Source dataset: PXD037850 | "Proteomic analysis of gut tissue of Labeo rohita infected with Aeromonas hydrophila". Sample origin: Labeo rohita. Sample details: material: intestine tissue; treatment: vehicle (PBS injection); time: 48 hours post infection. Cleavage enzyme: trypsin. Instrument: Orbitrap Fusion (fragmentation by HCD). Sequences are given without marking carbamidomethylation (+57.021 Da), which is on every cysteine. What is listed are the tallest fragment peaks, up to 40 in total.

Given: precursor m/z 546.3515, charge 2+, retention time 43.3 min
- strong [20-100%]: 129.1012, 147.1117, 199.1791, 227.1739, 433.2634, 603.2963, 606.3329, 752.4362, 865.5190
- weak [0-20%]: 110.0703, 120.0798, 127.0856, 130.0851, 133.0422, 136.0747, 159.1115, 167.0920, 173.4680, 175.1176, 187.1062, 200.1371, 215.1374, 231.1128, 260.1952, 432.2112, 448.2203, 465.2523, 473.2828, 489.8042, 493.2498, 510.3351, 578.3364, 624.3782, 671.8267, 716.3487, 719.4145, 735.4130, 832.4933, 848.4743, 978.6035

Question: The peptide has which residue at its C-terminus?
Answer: Lysine (K).

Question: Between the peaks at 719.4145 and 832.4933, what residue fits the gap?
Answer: The residue mass of leucine or isoleucine (L/I) is 113.0841, which matches the gap of 113.0788.

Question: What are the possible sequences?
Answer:
#1 IILQNHILK, high, 99%

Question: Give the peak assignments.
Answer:
mz,ion
110.0703,Imm-H
129.1012,y1-H2O
130.0851,y1-NH3
147.1117,y1
199.1791,a2
227.1739,b2
260.1952,y2
433.2634,y7²⁺
489.8042,y8²⁺
493.2498,int LQNH
510.3351,y4
624.3782,y5
719.4145,b6
735.4130,y6-NH3
752.4362,y6
832.4933,b7
865.5190,y7
978.6035,y8